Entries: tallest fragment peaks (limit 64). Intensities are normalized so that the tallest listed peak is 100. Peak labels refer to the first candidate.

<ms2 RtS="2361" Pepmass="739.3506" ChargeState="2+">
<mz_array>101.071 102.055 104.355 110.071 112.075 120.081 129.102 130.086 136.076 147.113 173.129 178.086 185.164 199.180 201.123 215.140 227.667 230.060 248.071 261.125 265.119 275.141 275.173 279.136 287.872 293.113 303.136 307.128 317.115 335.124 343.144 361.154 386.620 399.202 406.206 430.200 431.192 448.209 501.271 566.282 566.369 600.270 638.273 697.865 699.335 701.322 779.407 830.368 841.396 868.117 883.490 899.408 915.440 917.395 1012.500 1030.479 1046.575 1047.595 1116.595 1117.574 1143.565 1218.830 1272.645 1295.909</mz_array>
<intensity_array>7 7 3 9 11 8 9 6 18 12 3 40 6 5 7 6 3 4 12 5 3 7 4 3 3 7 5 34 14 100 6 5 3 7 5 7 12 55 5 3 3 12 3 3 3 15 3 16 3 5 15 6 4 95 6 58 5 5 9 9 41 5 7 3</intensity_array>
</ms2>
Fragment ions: 147.113 (y1 +K), 399.202 (y3 +HD), 600.270 (y6 +GGS), 701.322 (y7 +T), 830.368 (y8 +E), 917.395 (y9 +S), 1030.479 (y10 +I), 1143.565 (y11 +L), 335.124 (b2 +[Acetyl]-YE), 448.209 (b3 +L), 129.102 (y1-H2O), 130.086 (y1-NH3), 317.115 (b2-H2O), 430.200 (b3-H2O), 178.086 (a1), 307.128 (a2), 173.129 (int(IS-CO)), 201.123 (int(IS)), 102.055 (E immonium), 110.071 (H immonium), 136.076 (Y immonium)
ID: [Acetyl]-YELISETGGSHDK
Reliability: good, 90%
Modifications: acetylation on the N-terminus; Calculated mass: 1476.6733 Da; Precursor error: +9.1 ppm; Explained intensity: 70%; Residues whose order the peaks leave open: Y1-E2, G8-S10, H11-D12

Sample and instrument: Organism(s): Homo sapiens. Enzyme used for proteolysis: trypsin. MS2 fragmentation method: HCD.